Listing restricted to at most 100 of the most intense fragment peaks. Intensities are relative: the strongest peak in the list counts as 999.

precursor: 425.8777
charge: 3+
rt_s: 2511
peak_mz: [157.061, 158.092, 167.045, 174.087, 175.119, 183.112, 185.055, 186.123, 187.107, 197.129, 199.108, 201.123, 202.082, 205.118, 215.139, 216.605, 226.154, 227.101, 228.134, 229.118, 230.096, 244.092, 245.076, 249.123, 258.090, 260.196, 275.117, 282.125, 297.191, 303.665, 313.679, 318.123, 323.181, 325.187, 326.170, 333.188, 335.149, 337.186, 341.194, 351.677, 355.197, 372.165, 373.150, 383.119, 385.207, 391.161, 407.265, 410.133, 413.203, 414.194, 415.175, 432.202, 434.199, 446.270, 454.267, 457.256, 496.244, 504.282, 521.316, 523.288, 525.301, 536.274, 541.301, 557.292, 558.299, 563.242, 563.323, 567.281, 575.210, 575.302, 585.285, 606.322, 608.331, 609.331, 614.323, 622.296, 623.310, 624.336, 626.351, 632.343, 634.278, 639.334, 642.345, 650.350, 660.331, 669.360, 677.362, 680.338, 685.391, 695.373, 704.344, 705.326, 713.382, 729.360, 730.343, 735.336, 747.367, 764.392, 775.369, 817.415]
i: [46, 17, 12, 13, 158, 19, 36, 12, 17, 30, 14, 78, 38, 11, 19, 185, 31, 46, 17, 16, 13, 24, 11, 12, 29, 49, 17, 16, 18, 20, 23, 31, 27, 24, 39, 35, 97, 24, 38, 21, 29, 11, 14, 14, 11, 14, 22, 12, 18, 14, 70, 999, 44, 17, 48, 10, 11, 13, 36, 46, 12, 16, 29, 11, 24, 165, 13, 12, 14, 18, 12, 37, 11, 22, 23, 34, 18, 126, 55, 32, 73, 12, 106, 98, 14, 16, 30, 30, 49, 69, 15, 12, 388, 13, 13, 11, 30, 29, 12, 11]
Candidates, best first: {"KPEVSTAMPC[+57.0215]R": "99%"}
Mods: carbamidomethylation on C10 | Elemental formula: C52H90N16O17S2 | Monoisotopic mass: 1274.6111 Da | Error: +0.1 ppm | Bond coverage: 9 of 10 | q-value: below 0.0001 | From protein: DUF302 domain-containing protein (aq_598, O66857) | Protein positions: 71-81 | Protein's organism: Aquifex aeolicus | Precursor neutral mass: 1274.611 Da
What each peak is:
* 158.092 = y1-NH3
* 175.119 = y1
* 187.107 = int. VS
* 199.108 = int. PE-CO
* 201.123 = int. EV-CO
* 216.605 = y3^2
* 226.154 = b2
* 227.101 = int. PE
* 229.118 = int. EV
* 230.096 = int. PC[+57.0215]-CO
* 258.090 = int. PC[+57.0215]
* 282.125 = y4^2
* 318.123 = y2-NH3
* 326.170 = int. PEV
* 335.149 = y2
* 337.186 = b3-H2O
* 355.197 = b3
* 391.161 = int. STAM
* 413.203 = int. PEVS
* 414.194 = y3-H2O
* 415.175 = y3-NH3
* 432.202 = y3
* 454.267 = b4
* 523.288 = b5-H2O
* 541.301 = b5
* 563.242 = y4
* 585.285 = int. PEVSTA
* 624.336 = b6-H2O
* 634.278 = y5
* 642.345 = b6
* 685.391 = a7
* 695.373 = b7-H2O
* 713.382 = b7

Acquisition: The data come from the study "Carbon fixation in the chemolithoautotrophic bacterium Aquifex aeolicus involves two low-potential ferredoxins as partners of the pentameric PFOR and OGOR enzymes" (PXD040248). The material is from Aquifex aeolicus. Sample details: strain: VF5; material: cells; medium: SME mineral medium with thiosulfate under H2/CO2; time: late exponential phase; extract: total protein extract (5% SDS), S-Trap digestion. Proteins were digested with trypsin. MS2 spectra: HCD, acquired on Q Exactive.